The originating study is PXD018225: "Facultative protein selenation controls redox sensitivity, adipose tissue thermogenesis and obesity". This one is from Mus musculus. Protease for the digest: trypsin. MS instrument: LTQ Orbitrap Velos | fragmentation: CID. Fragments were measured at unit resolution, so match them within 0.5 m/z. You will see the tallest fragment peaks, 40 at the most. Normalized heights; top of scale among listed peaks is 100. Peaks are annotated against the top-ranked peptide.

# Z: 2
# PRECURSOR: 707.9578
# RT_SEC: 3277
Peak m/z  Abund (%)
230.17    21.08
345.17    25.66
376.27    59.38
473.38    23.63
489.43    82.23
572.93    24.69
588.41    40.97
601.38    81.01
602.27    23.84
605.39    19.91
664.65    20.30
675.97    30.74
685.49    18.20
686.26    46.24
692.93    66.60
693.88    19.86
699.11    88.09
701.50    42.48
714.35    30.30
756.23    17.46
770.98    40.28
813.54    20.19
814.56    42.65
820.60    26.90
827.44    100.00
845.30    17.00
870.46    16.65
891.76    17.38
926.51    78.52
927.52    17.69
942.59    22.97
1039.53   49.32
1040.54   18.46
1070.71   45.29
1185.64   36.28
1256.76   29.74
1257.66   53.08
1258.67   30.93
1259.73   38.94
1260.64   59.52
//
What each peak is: b5 827.44 | prec-H2O 2+ 699.11 | y2 489.43 | b3 601.38 | b6 926.51 | y1 376.27 | b7 1039.53 | y7 1070.71 | y5 814.56 | y4 701.50 | y3 588.41 | b4 714.35 | b1 345.17 | b3 isotope 602.27 | b2 473.38 | y6 942.59 | b7 isotope 1040.54 | b6 isotope 927.52
Proposed peptide: (tmt)-DQQLLVLK(tmt), 99%
PTMs: a TMT 6/10/11-plex tag on the N-terminus and a TMT 6/10/11-plex tag on K8
Intensity explained: 56%
Cleavages seen: 7 of 7
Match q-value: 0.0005
Organism: Mus musculus
Precursor neutral mass: 1413.901 Da
Order not fixed by the main ion series: none